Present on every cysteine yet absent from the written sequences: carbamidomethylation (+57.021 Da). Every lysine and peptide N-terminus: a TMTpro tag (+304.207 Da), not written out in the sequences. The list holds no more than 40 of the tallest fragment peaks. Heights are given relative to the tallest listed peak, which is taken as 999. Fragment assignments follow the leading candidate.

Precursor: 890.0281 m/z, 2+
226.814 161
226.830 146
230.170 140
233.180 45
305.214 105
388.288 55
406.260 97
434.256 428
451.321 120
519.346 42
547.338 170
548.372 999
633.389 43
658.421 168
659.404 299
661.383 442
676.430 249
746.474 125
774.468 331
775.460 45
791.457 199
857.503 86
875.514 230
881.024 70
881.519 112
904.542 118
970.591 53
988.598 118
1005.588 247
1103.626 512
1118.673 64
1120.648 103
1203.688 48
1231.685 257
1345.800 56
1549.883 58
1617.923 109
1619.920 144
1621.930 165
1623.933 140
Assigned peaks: whole tag at 305.214, a1 at 406.260, b1 at 434.256, y1 at 451.321, a2 at 519.346, b2 at 547.338, y2 at 548.372, a3 at 633.389, y3-H2O at 658.421, y3-NH3 at 659.404, b3 at 661.383, y3 at 676.430, a4 at 746.474, b4 at 774.468, y4 at 791.457, b5-H2O at 857.503, b5 at 875.514, p-H2O++ at 881.024, p-NH3++ at 881.519, y5 at 904.542, b6-H2O at 970.591, b6 at 988.598, y6 at 1005.588, b7 at 1103.626, y7 at 1118.673, a8 at 1203.688, b8 at 1231.685, y9 at 1345.800
Plausible peptides:
1. EINITLDQPK (99%)
Mods: only the fixed ones
Calculated mass: 1778.0435 Da
Precursor mass error: -1.0 ppm
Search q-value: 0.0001
Protein: Glutathione S-transferase family protein (gst, Q6MIC7)
Position in protein: 41-50
Organism: Bdellovibrio bacteriovorus
Observed mass: 1778.042 Da

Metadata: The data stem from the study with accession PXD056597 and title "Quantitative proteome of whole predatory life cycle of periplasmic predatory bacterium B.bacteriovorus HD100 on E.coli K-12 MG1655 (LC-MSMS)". Biological source: Bdellovibrio bacteriovorus HD100. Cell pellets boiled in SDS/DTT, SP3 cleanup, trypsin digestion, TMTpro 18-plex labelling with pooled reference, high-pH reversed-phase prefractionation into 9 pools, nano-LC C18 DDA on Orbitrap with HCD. The sample: strain: HD100 and K-12 MG1655; material: cell pellet; genotype: wild type; medium: Ca/HEPES buffer. Protein cleavage by trypsin. Which instrument? Orbitrap Fusion Lumos.